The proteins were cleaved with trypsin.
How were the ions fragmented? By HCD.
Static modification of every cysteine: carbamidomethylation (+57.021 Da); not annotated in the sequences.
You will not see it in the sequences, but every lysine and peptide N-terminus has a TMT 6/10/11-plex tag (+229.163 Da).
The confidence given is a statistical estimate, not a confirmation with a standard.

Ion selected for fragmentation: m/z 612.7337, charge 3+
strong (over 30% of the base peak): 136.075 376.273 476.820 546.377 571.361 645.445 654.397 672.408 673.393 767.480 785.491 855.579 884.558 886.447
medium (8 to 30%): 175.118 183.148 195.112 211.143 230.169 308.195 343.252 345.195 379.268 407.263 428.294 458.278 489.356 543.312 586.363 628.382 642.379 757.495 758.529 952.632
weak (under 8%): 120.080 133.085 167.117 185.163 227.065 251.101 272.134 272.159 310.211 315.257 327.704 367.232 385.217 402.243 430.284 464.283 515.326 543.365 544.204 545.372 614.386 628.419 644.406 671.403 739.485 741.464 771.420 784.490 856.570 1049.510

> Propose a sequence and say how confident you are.
DLLTLVPPLVGLK, near certain

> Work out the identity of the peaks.
672.408 b4, 546.377 y3, 785.491 b5, 476.820 y7^2+, 645.445 y4, 654.397 b4-H2O, 855.579 y6, 571.361 b3, 376.273 y1, 767.480 b5-H2O, 884.558 b6, 211.143 internal-PL, 183.148 internal-PL-CO, 230.169 tag ion, 458.278 b2, 758.529 y5, 308.195 internal-PPL, 952.632 y7, 757.495 a5, 428.294 y6^2+, 345.195 b1, 489.356 y2, 407.263 internal-LVPP, 195.112 internal-PP, 430.284 a2, 856.570 a6, 543.365 a3, 310.211 internal-LVP, 167.117 internal-PP-CO, 628.419 y4-NH3, 367.232 internal-PLVG, 464.283 internal-PPLVG

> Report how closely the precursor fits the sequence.
Compared with the calculated m/z (612.7373), the error amounts to -5.9 ppm.

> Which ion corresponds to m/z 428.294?
m/z 428.294 is labelled y6^2+, which refers to the last 6 residues (PLVGLK), charge 2+.

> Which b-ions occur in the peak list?
b1, b2, b3, b4, b5 and b6.

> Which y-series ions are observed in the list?
y1, y2, y3, y4, y5, y6 and y7.